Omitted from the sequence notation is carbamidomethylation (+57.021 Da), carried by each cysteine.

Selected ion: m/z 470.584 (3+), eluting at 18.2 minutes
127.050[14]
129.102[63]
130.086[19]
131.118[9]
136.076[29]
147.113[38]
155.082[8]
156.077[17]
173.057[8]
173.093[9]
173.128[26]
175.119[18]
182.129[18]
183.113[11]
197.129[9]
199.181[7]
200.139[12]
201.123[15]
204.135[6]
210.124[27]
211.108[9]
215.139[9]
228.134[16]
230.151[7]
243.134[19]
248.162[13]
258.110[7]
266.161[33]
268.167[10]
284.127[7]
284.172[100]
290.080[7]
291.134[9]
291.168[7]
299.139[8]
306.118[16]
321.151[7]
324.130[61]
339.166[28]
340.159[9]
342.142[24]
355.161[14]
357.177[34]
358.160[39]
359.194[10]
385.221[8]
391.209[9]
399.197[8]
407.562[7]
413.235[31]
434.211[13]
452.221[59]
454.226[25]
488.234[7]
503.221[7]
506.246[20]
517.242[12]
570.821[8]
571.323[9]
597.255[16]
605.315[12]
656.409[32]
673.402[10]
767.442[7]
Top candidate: GDPGEAVQPVKGQK, 90%
Modified residues: none
Molecular formula: C60H100N18O21
Calculated monoisotopic mass: 1408.7310 Da
Share of listed intensity explained: 19%
Bond coverage: 4 of 13
Protein match: Complement C1q B chain (c1qb, A0A8C4EPF4)
Observed mass: 1408.730 Da
Order taken from the database: G1-D2, G4-Q8, P9-Q13
Matched peaks:
127.050[14] ?
129.102[63] y1-H2O
130.086[19] y1-NH3
131.118[9] ?
136.076[29] ?
147.113[38] y1
155.082[8] ?
156.077[17] ?
173.057[8] b2
173.093[9] ?
173.128[26] ?
175.119[18] ?
182.129[18] ?
183.113[11] ?
197.129[9] ?
199.181[7] ?
200.139[12] ?
201.123[15] ?
204.135[6] ?
210.124[27] ?
211.108[9] ?
215.139[9] ?
228.134[16] ?
230.151[7] ?
243.134[19] ?
248.162[13] ?
258.110[7] ?
266.161[33] ?
268.167[10] ?
284.127[7] ?
284.172[100] ?
290.080[7] ?
291.134[9] ?
291.168[7] ?
299.139[8] ?
306.118[16] ?
321.151[7] ?
324.130[61] ?
339.166[28] ?
340.159[9] ?
342.142[24] ?
355.161[14] ?
357.177[34] ?
358.160[39] ?
359.194[10] ?
385.221[8] ?
391.209[9] ?
399.197[8] ?
407.562[7] ?
413.235[31] y12³⁺
434.211[13] ?
452.221[59] ?
454.226[25] ?
488.234[7] ?
503.221[7] ?
506.246[20] ?
517.242[12] ?
570.821[8] y11²⁺
571.323[9] y11²⁺ M+1
597.255[16] ?
605.315[12] ?
656.409[32] y6
673.402[10] ?
767.442[7] y7-NH3

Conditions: Sample from Dicentrarchus labrax. Sample details: material: blood serum. Protease used: trypsin. Instrument of acquisition: Orbitrap Exploris 480.